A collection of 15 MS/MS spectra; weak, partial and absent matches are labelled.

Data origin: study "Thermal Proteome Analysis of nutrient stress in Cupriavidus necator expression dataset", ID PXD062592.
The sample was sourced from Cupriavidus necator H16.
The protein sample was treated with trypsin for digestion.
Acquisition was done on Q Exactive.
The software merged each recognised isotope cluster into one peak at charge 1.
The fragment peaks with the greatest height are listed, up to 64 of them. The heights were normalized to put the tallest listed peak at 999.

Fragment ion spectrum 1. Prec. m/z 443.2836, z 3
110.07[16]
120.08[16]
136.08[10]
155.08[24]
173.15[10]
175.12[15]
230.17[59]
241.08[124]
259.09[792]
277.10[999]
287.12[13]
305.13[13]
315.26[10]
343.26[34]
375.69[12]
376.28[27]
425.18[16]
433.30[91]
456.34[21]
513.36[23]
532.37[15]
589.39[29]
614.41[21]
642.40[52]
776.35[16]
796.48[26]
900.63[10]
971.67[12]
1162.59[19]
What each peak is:
mz,ion
433.30,y2
230.17,cleaved tag
642.40,b4
343.26,b1
589.39,y4
376.28,y1
796.48,b6
513.36,b3
614.41,a4
456.34,b2
532.37,y3
315.26,a1
Interpretation: (+229.16)-LIGEPGVGK(+229.16), probability 0.90

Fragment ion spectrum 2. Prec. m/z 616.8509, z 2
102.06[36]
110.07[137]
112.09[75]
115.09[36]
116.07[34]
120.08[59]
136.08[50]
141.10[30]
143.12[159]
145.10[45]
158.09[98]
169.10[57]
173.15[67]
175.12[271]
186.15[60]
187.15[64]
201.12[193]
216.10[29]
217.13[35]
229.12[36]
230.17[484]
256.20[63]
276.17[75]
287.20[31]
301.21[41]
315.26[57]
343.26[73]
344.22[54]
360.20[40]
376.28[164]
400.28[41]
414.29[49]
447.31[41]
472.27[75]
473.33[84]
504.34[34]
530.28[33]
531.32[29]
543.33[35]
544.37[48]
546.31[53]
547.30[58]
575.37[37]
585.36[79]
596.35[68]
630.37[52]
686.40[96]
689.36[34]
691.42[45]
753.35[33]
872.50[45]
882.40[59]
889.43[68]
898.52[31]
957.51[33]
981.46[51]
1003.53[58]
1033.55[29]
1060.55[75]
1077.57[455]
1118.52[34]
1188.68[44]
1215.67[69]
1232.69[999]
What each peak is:
mz,ion
230.17,cleaved tag
175.12,y1
158.09,y1-NH3
112.09,imm. R-NH3
343.26,b1
889.43,y8
315.26,a1
630.37,b4
414.29,b2
872.50,b6
360.20,y3
102.06,imm. E
543.33,b3
689.36,y6
Interpretation: (+229.16)-IAESLENAR selected as M+1, probability 0.55; (+229.16)-NQLTPFAGR, probability 0.10
The evidence is split between these peptides.

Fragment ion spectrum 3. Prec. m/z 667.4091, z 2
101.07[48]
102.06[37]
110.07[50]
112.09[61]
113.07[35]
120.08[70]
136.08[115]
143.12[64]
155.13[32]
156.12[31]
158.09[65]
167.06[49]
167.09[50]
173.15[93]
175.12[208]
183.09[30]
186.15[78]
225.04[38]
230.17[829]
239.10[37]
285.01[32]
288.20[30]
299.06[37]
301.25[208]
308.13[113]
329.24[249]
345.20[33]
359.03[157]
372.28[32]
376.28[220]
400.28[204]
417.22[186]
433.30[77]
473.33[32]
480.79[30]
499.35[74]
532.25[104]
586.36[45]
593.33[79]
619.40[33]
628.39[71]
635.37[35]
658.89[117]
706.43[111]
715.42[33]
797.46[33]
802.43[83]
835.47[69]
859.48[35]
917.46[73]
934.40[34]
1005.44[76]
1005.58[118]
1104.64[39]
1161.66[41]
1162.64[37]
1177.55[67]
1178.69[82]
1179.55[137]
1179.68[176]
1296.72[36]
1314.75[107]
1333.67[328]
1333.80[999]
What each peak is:
mz,ion
230.17,cleaved tag
329.24,b1
376.28,y1
301.25,a1
400.28,b2
1005.58,y8
706.43,y5
499.35,b3
628.39,b4
835.47,y6
859.48,b7
715.42,b5
619.40,y4
372.28,a2
Interpretation: (+229.16)-VAVQ(+0.98)SGSVK(+229.16), probability 0.99

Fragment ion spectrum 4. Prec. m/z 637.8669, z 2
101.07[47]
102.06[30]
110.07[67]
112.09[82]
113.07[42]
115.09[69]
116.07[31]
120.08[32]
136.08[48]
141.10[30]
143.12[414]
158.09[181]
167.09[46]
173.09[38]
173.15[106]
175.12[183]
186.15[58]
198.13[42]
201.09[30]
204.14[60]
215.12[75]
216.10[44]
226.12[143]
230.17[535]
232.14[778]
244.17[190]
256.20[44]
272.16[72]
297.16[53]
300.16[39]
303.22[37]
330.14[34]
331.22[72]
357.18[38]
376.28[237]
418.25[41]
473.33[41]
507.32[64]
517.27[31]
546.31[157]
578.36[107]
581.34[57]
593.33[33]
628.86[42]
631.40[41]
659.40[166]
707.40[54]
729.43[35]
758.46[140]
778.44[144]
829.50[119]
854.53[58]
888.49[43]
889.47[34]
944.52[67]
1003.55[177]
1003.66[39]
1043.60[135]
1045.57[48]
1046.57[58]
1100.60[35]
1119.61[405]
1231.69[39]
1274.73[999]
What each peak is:
mz,ion
1274.73,parent
232.14,y2
230.17,cleaved tag
175.12,y1
158.09,y1-NH3
659.40,b4
546.31,b3
758.46,b5
1043.60,b8
829.50,b6
112.09,imm. R-NH3
215.12,y2-NH3
331.22,b1
944.52,y9
101.07,imm. Q
628.86,parent-H2O++
631.40,a4
418.25,b2
303.22,a1
729.43,y7
330.14,y3-NH3
517.27,y5
Interpretation: (+229.16)-TSQIVAVDGR, probability 0.99

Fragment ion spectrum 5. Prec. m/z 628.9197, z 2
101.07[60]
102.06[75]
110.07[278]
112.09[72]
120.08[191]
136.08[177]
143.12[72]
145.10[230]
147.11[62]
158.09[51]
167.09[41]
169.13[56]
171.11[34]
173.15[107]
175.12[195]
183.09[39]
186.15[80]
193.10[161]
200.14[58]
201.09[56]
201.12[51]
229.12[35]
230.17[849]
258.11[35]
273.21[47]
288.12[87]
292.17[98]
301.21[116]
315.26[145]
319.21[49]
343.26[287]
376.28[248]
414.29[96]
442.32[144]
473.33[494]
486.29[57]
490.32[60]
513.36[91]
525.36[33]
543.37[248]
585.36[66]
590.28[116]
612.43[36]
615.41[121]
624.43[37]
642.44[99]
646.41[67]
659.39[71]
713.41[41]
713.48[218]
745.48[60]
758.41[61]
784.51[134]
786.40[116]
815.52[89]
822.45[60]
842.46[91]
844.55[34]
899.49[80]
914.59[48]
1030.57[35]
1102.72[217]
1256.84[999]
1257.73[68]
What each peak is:
mz,ion
1256.84,parent
230.17,cleaved tag
473.33,y2
343.26,b1
543.37,b3
376.28,y1
713.48,b5
315.26,a1
442.32,b2
784.51,b6
615.41,y4
642.44,b4
815.52,y6
914.59,y7
624.43,b4-H2O
525.36,b3-H2O
Interpretation: (+229.16)-LVTVAAPK(+229.16), probability 0.99

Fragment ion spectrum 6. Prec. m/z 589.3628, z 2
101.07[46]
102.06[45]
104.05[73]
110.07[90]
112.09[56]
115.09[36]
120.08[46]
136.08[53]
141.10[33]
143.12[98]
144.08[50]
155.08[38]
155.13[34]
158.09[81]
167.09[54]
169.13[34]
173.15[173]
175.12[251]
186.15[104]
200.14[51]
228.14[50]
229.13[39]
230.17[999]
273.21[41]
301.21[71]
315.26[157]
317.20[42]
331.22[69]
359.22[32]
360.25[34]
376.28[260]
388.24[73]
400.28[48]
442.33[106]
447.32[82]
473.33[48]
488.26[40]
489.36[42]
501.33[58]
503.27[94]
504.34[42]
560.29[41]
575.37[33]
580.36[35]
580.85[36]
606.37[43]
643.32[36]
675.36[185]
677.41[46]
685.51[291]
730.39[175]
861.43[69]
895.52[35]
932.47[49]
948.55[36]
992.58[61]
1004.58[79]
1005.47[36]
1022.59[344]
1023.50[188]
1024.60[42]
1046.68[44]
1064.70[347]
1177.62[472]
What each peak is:
mz,ion
230.17,cleaved tag
376.28,y1
388.24,b2
501.33,b3
473.33,a3
677.41,y4
102.06,imm. E
606.37,y3
317.20,b1
580.85,parent-NH3++
580.36,parent-H2O++
360.25,a2
Interpretation: (+229.16)-SALATEK(+229.16), probability 0.45

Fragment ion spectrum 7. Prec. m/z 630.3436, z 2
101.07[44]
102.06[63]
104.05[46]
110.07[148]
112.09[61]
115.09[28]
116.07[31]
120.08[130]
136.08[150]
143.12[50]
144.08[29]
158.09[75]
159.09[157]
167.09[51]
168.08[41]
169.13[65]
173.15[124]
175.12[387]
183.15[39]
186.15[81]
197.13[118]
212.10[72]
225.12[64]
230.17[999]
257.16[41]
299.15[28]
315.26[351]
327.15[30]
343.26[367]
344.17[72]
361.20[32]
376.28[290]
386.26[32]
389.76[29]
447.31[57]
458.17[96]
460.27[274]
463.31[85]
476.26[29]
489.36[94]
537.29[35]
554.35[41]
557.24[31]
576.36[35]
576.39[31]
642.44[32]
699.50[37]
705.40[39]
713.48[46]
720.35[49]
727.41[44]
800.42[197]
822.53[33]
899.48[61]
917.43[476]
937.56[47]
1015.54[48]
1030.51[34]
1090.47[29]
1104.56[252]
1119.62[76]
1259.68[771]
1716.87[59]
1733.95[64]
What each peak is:
mz,ion
230.17,cleaved tag
1259.68,parent
917.43,y7
175.12,y1
343.26,b1
315.26,a1
460.27,y3
800.42,b5
159.09,imm. W
458.17,int. PNMD
158.09,y1-NH3
344.17,y2-NH3
112.09,imm. R-NH3
899.48,b6
104.05,imm. M
554.35,b3
361.20,y2
557.24,int. PNMDV
Interpretation: (+229.16)-IPNMDVWR, probability 0.98

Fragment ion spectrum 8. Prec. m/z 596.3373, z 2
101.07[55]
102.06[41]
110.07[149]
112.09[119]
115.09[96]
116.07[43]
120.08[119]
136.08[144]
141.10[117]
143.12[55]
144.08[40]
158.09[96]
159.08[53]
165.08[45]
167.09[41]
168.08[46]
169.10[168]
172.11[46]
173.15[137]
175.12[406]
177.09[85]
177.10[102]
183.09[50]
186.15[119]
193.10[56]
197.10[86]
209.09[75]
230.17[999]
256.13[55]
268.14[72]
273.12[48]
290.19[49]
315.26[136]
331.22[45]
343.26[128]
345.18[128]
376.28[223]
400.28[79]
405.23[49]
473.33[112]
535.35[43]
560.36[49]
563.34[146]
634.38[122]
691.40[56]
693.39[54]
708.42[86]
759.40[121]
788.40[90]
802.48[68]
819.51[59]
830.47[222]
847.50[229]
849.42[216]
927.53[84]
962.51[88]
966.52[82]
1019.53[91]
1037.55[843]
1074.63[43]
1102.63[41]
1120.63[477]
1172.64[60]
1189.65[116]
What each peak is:
mz,ion
230.17,cleaved tag
847.50,b6
830.47,b6-NH3
849.42,y9
563.34,b3
136.08,imm. Y
315.26,a1
343.26,b1
345.18,y4
634.38,b4
112.09,imm. R-NH3
177.09,y2
927.53,b7-NH3
400.28,b2
819.51,a6
691.40,b5
256.13,int. PAS
159.08,y2-H2O
535.35,a3
1074.63,a9
1102.63,b9
Interpretation: (+229.16)-LGYAGRPASA, probability 0.99

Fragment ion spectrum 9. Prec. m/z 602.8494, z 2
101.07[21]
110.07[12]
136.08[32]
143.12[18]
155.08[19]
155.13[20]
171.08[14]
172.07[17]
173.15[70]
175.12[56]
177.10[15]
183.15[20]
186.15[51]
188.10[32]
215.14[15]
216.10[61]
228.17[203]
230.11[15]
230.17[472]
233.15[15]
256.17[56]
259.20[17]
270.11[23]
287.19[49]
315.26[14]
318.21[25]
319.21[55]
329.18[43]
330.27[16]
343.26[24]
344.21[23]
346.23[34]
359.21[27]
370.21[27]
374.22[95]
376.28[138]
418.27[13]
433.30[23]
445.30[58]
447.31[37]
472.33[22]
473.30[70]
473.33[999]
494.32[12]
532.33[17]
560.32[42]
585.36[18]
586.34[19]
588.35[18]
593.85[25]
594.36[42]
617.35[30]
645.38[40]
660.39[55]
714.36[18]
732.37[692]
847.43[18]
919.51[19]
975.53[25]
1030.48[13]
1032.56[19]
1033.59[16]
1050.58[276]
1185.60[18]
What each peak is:
mz,ion
473.33,y2
732.37,b6
230.17,cleaved tag
376.28,y1
374.22,b2
473.30,b3
445.30,a3
287.19,b1
560.32,b4
645.38,y4
346.23,a2
617.35,b5
593.85,parent-H2O++
270.11,int. GDP
714.36,b6-H2O
588.35,y3
259.20,a1
532.33,a4
Interpretation: (+229.16)-GSVSGDPK(+229.16), probability 0.99

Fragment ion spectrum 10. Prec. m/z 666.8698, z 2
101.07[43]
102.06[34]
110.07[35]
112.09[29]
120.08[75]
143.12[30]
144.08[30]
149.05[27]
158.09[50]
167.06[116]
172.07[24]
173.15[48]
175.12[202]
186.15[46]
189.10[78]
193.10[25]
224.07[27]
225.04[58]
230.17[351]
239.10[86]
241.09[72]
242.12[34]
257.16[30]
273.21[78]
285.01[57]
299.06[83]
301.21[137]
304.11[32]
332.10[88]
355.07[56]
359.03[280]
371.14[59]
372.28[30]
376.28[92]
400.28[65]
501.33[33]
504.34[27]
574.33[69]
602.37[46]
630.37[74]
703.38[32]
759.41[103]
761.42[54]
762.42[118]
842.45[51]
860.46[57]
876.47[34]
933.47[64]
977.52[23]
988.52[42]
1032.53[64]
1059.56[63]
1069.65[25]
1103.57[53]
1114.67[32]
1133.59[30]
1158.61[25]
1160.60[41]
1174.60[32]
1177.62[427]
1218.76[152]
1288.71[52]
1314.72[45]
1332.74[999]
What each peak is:
mz,ion
1332.74,parent
230.17,cleaved tag
175.12,y1
301.21,b1
759.41,b5
273.21,a1
630.37,b4
574.33,y5
400.28,b2
933.47,y8
1032.53,y9
1059.56,b8
860.46,b6
842.45,b6-H2O
158.09,y1-NH3
602.37,a4
101.07,imm. Q
988.52,b7
102.06,imm. E
501.33,b3
703.38,y6
257.16,y2-NH3
372.28,a2
112.09,imm. R-NH3
1158.61,b9
Interpretation: (+229.16)-AVTEETQAVR, probability 0.99

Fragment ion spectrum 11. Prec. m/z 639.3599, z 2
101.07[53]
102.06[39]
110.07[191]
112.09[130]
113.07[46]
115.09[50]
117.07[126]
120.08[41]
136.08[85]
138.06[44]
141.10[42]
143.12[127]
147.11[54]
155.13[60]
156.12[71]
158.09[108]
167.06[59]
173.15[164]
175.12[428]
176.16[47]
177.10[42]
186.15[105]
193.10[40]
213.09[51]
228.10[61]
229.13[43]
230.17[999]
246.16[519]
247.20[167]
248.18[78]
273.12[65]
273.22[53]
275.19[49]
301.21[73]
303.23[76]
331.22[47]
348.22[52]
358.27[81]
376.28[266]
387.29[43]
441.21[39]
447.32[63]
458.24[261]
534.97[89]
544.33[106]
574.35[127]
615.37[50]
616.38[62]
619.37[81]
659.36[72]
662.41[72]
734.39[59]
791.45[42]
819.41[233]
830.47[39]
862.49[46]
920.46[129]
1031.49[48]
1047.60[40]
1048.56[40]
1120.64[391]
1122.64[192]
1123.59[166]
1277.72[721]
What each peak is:
mz,ion
230.17,cleaved tag
1277.72,parent
376.28,y1
920.46,y6
544.33,b3
358.27,y1-H2O
619.37,y3
659.36,b4
734.39,y4
102.06,imm. E
Interpretation: K(+229.16)ADDNEK(+229.16), probability 0.50; (+229.16)-KADDNEK(+229.16), probability 0.10
The fragments leave the site open.

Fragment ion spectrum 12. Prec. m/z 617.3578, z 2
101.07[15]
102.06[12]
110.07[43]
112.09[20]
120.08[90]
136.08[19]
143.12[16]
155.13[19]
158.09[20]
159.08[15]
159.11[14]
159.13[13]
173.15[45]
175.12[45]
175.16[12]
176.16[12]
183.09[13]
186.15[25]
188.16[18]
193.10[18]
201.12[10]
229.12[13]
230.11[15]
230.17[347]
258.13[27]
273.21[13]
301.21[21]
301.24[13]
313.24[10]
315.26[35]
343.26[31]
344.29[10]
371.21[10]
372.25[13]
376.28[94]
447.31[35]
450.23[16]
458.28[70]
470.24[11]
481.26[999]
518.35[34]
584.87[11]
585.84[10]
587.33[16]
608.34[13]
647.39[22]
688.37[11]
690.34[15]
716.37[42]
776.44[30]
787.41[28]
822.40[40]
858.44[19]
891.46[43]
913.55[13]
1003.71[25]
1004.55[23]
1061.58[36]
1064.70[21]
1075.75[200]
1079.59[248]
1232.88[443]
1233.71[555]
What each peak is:
mz,ion
1233.71,parent
230.17,cleaved tag
376.28,y1
458.28,b2
891.46,y6
716.37,b4
447.31,y2
315.26,a1
518.35,y3
343.26,b1
776.44,y5
787.41,b5
647.39,y4
858.44,b6
587.33,b3
102.06,imm. E
688.37,a4
Interpretation: (+229.16)-IDEEAAK(+229.16), probability 0.85

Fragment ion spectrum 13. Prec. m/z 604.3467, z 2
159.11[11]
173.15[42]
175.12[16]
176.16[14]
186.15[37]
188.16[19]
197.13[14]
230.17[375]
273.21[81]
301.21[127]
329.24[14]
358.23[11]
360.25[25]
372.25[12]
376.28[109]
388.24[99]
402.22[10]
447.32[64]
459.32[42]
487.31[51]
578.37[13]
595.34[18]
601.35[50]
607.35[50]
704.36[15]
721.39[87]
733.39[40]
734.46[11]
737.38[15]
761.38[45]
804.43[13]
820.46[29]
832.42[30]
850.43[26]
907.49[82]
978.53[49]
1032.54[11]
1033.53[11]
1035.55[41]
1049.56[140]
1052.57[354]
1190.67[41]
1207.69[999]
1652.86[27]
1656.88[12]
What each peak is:
mz,ion
1207.69,parent
230.17,cleaved tag
301.21,b1
376.28,y1
388.24,b2
721.39,y4
907.49,y6
273.21,a1
447.32,y2
487.31,b3
601.35,b4
607.35,y3
761.38,b5
459.32,a3
733.39,a5
832.42,b6
820.46,y5
360.25,a2
595.34,parent-H2O++
704.36,y4-NH3
804.43,a6
402.22,y5-NH3++
Interpretation: (+229.16)-ASVNC(+57.02)AK(+229.16), probability 0.99

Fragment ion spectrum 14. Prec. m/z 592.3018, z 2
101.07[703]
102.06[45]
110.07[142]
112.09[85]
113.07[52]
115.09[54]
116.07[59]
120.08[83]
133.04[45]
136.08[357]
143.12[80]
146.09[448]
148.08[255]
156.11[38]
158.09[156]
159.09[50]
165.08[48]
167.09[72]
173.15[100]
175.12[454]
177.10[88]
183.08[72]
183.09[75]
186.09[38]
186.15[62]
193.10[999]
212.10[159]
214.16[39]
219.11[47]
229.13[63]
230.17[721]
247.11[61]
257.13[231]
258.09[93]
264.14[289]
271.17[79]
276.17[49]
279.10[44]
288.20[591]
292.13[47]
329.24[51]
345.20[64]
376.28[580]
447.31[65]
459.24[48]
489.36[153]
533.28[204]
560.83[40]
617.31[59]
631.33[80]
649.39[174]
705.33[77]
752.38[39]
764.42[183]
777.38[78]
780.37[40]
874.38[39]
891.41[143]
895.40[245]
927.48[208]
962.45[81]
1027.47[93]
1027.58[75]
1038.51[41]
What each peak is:
mz,ion
230.17,cleaved tag
288.20,y2
175.12,y1
136.08,imm. Y
895.40,b6
158.09,y1-NH3
112.09,imm. R-NH3
271.17,y2-NH3
345.20,b1
617.31,b4
459.24,b2
780.37,b5
752.38,a5
Interpretation: (+229.16)-DNTGYDLR selected as M+1, probability 0.99

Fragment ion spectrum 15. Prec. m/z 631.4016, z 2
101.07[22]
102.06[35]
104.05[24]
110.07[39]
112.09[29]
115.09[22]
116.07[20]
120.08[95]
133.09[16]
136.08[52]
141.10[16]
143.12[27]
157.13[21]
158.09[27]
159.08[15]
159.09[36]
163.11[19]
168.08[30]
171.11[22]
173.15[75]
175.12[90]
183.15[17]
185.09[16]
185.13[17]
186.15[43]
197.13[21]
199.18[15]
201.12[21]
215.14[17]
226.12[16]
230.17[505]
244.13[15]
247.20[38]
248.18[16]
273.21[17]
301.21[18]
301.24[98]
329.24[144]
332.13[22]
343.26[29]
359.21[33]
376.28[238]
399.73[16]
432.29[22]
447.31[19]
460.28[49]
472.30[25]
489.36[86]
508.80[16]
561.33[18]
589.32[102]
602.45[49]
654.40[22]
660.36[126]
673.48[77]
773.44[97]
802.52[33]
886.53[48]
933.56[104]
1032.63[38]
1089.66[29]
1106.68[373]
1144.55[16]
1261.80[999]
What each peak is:
mz,ion
1261.80,parent
230.17,cleaved tag
376.28,y1
329.24,b1
660.36,b4
933.56,y6
589.32,b3
301.24,a1
773.44,b5
489.36,y2
673.48,y4
460.28,b2
602.45,y3
886.53,b6
102.06,imm. E
802.52,y5
104.05,imm. M
332.13,int. MEA
432.29,a2
561.33,a3
Interpretation: (+229.16)-VMEALLK(+229.16), probability 0.99